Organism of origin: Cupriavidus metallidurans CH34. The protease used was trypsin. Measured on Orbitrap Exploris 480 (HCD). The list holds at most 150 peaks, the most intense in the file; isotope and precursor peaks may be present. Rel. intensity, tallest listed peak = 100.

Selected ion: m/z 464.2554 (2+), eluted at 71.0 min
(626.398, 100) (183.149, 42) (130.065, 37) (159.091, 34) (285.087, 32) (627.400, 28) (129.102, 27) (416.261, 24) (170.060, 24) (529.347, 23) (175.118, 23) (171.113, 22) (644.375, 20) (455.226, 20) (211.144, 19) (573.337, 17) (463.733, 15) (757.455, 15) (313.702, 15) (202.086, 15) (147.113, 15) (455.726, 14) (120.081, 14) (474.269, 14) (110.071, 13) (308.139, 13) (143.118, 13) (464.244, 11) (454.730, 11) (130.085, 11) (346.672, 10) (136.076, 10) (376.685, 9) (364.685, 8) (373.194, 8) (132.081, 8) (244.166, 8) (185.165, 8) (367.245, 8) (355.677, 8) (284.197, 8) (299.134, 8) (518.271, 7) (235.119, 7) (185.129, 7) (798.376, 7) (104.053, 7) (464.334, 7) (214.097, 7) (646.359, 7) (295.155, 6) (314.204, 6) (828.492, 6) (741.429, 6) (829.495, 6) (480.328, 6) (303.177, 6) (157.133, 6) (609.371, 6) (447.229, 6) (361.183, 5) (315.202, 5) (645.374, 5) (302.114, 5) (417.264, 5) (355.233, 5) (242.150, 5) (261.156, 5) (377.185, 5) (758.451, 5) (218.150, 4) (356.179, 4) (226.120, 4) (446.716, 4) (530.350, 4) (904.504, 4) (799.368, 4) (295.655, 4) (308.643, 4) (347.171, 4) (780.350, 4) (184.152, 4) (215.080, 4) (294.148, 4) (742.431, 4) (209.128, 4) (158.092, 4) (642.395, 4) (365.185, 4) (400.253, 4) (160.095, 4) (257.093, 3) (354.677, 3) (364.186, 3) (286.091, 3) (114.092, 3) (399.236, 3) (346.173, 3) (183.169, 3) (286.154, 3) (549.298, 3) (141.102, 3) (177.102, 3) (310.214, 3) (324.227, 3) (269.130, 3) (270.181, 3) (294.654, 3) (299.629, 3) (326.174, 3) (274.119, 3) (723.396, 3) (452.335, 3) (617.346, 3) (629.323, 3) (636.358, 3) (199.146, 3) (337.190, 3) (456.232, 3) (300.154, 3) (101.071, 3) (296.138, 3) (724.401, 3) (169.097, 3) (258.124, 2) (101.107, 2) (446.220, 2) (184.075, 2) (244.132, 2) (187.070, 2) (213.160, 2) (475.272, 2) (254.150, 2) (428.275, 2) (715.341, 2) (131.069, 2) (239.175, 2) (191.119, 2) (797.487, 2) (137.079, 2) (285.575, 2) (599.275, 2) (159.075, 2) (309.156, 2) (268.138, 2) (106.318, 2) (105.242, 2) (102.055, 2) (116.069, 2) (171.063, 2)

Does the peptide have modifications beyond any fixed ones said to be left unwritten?
Negative.

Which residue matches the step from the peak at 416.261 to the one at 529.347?
The distance between the peaks is 113.086, which fits the residue mass of leucine or isoleucine (L/I), 113.084.

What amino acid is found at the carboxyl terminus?
Arginine (R).

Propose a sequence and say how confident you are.
WDPLLQR
Assignment confidence: high

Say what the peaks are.
626.398 (y5) | 159.091 (Imm-W) | 627.400 (y5 iso1) | 416.261 (y3) | 529.347 (y4) | 175.118 (y1) | 313.702 (y5^2) | 314.204 (y5^2 iso1) | 741.429 (y6) | 303.177 (y2) | 609.371 (y5-17) | 302.114 (b2) | 417.264 (y3 iso1) | 355.233 (internal-LLQ) | 530.350 (y4 iso1) | 742.431 (y6 iso1) | 158.092 (y1-17) | 160.095 (Imm-W iso1) | 399.236 (y3-17) | 286.154 (y2-17) | 324.227 (internal-PLL) | 274.119 (a2) | 101.071 (Imm-Q)

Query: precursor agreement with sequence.
The m/z should be 464.2560 in theory, so the error is -1.2 ppm.